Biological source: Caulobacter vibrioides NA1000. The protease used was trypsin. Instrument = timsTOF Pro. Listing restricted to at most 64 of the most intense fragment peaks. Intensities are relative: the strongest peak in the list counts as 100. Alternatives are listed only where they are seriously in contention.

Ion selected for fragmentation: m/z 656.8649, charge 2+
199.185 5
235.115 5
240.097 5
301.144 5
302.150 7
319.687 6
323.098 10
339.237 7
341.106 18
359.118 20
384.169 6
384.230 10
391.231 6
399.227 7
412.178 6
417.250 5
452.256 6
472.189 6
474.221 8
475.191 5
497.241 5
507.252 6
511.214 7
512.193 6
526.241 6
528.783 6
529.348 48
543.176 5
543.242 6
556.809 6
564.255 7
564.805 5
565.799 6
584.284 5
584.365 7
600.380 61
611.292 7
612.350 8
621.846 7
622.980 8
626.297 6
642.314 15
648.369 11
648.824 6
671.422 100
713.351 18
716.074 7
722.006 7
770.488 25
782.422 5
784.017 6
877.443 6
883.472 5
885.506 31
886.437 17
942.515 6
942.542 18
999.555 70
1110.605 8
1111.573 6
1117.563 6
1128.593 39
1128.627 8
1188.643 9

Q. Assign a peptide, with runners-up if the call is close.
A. ALEGGDVAALQIR, 99%

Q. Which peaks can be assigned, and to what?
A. 359.118 = int. EGGD, 399.227 = y3-17, 529.348 = y4, 543.242 = b6, 564.805 = y11(2+), 600.380 = y5, 612.350 = y12-18(2+), 642.314 = b7, 671.422 = y6, 713.351 = b8, 770.488 = y7, 885.506 = y8, 942.542 = y9, 999.555 = y10, 1110.605 = y11-18, 1111.573 = y11-17, 1128.593 = y11

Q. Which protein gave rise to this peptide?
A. Thiamine-phosphate synthase (thiE, A0A0H3CD41), residues 28 to 40.

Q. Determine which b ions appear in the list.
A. b6, b7 and b8.

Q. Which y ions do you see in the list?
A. y4, y5, y6, y7, y8, y9, y10 and y11.

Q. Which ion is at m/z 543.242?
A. m/z 543.242 is labelled b6, which refers to the first 6 residues (ALEGGD), charge 1+.